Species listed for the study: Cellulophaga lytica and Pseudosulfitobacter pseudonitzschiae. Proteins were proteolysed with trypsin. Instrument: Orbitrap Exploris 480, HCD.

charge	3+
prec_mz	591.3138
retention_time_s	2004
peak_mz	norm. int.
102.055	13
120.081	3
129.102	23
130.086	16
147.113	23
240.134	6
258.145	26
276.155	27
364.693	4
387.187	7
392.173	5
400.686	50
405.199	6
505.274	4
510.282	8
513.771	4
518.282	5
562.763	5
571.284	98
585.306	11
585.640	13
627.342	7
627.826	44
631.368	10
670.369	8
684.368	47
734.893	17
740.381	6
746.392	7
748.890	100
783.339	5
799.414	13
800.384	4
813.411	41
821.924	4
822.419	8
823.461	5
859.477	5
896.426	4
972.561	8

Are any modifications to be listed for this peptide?
Modifications to report: none.

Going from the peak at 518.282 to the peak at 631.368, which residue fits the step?
Gap 113.086: leucine or isoleucine (L/I), residue mass 113.084.

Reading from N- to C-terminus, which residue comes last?
That is lysine (K).

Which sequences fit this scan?
NERREDILDILEEK, secure, 99%

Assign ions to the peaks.
y1+	147.113
y2+	276.155
y3+	405.199
y4+	518.282
y5+	631.368
y6+	746.392
y7+	859.477
y8+	972.561
y12+++	510.282
b6++	400.686
b8++	513.771
b9++	571.284
b10++	627.826
b11++	684.368
b12++	748.890
b13++	813.411
y1-H2O+	129.102
y1-NH3+	130.086
y2-H2O+	258.145
y3-H2O+	387.187
y6-H2O++	364.693
b6-NH3+	783.339
b6-NH3++	392.173
b7-NH3+	896.426
b12-NH3++	740.381
precursor-H2O+++	585.306
precursor-NH3+++	585.640
imm(E)	102.055